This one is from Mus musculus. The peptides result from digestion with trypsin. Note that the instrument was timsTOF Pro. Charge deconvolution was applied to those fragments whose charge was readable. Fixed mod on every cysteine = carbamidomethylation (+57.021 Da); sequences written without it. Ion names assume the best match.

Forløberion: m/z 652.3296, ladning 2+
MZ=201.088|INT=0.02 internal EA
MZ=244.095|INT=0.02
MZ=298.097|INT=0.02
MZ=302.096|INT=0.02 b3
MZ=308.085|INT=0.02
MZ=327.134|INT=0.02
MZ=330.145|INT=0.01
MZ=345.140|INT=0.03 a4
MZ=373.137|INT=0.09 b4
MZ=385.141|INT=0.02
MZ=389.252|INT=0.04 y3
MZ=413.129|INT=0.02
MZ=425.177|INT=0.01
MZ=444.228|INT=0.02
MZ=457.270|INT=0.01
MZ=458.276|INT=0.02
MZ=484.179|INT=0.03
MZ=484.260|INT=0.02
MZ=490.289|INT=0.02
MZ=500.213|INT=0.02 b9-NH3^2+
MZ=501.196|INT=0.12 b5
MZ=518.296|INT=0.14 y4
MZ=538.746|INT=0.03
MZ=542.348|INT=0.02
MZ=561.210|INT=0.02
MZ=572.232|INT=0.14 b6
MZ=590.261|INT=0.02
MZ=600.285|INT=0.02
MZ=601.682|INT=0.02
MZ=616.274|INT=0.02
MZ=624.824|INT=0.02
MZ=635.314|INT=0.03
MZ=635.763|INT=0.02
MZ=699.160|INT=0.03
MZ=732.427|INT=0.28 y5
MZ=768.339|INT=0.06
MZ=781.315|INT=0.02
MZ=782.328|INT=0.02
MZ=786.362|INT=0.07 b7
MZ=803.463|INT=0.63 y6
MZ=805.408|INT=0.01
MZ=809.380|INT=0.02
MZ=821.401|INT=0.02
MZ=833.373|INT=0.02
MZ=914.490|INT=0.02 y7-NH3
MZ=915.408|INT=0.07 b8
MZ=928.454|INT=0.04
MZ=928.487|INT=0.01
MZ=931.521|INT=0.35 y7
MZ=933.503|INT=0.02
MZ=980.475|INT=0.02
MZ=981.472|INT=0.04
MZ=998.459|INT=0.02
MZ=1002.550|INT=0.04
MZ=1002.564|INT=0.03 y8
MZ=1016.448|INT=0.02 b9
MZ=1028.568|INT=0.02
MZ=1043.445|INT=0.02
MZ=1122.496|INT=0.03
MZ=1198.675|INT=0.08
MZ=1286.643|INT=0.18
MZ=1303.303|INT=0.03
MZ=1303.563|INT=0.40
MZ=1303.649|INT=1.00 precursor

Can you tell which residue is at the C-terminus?
R = arginine.

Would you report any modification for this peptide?
Reportable modification: yes; hydroxyisobutyrylation on K7.

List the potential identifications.
GDEAQAK(hib)ETLR (probable)